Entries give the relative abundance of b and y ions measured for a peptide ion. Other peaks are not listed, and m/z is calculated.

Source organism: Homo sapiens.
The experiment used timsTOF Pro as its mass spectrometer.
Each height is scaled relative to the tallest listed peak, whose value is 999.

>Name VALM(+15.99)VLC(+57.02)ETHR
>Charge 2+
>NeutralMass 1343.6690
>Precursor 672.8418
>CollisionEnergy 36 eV
#m/z,интенсивность,отнесение
284.197,431,b3
413.226,543,y3
431.232,471,b4
530.301,88,b5
542.268,583,y4
702.299,416,y5
803.415,216,b7
815.383,999,y6
914.451,536,y7
932.458,376,b8
1245.608,280,y10

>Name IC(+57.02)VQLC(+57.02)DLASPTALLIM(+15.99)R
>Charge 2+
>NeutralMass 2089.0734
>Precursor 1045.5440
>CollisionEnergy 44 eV
#m/z,интенсивность,отнесение
274.122,405,b2
322.154,411,y2
373.190,385,b3
435.238,999,y3
501.249,242,b4
548.323,705,y4
614.333,313,b5
661.407,346,y5
732.444,333,y6
774.364,255,b6
889.391,340,b7
930.544,522,y8
1002.475,327,b8
1017.576,359,y9
1073.512,340,b9
1088.613,215,y10
1160.544,131,b10
1201.697,65,y11
1316.724,294,y12
1429.681,144,b13
1476.755,150,y13
1589.839,65,y14

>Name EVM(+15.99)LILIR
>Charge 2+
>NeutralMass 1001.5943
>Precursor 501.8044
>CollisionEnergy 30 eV
#m/z,интенсивность,отнесение
229.118,35,b2
288.203,203,y2
376.154,213,b3
401.287,717,y3
489.238,17,b4
514.371,791,y4
602.322,58,b5
627.455,999,y5
774.491,221,y6
873.559,39,y7

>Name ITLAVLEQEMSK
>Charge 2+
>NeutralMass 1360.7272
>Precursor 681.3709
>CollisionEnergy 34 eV
#m/z,интенсивность,отнесение
215.139,999,b2
328.223,801,b3
399.260,579,b4
622.286,826,y5
751.329,579,y6
864.413,271,y7
1034.519,752,y9
1147.603,308,y10

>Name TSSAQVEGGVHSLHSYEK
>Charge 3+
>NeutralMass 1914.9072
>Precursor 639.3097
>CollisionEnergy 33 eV
#m/z,интенсивность,отнесение
276.119,226,b3
276.155,109,y2
347.156,265,b4
388.701,348,y6^2+
432.217,217,y7^2+
439.219,565,y3
475.215,382,b5
500.746,308,y8^2+
526.251,530,y4
527.252,182,b11^2+
574.283,243,b6
578.791,248,y10^2+
607.302,673,y11^2+
663.310,586,y5
671.823,864,y12^2+
703.326,217,b7
721.357,999,y13^2+
760.347,178,b8
776.394,187,y6
785.386,230,y14^2+
820.887,291,b16^2+
820.905,256,y15^2+
863.426,495,y7
864.421,625,y16^2+
907.937,217,y17^2+
916.437,204,b10
1000.485,313,y8
1099.553,100,y9
1156.575,104,y10
1213.596,117,y11
1342.639,265,y12

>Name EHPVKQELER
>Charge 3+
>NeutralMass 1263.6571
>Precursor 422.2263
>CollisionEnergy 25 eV
#m/z,интенсивность,отнесение
267.109,659,b2
304.162,598,y2
401.725,545,y6^2+
417.246,409,y3
424.717,726,b7^2+
451.259,999,y7^2+
499.785,893,y8^2+
546.288,379,y4
568.315,689,y9^2+
591.325,235,b5
674.347,590,y5
802.442,431,y6
901.510,416,y7

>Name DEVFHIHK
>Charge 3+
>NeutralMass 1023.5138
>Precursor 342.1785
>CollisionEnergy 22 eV
#m/z,интенсивность,отнесение
245.077,286,b2
267.661,782,y4^2+
284.172,713,y2
341.195,999,y5^2+
390.729,656,y6^2+
397.256,465,y3
534.315,388,y4
681.383,312,y5

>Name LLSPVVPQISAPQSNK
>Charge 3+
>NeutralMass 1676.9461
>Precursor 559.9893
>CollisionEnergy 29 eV
#m/z,интенсивность,отнесение
227.175,370,b2
261.156,444,y2
287.153,703,y5^2+
314.207,355,b3
322.672,74,y6^2+
348.188,81,y3
366.188,348,y7^2+
422.730,584,y8^2+
476.246,392,y4
510.329,348,b5
535.285,710,y10^2+
573.299,710,y5
584.820,474,y11^2+
609.397,259,b6
644.336,170,y6
731.368,999,y7
834.508,311,b8
844.452,392,y8
972.511,274,y9
1069.564,311,y10
1168.632,562,y11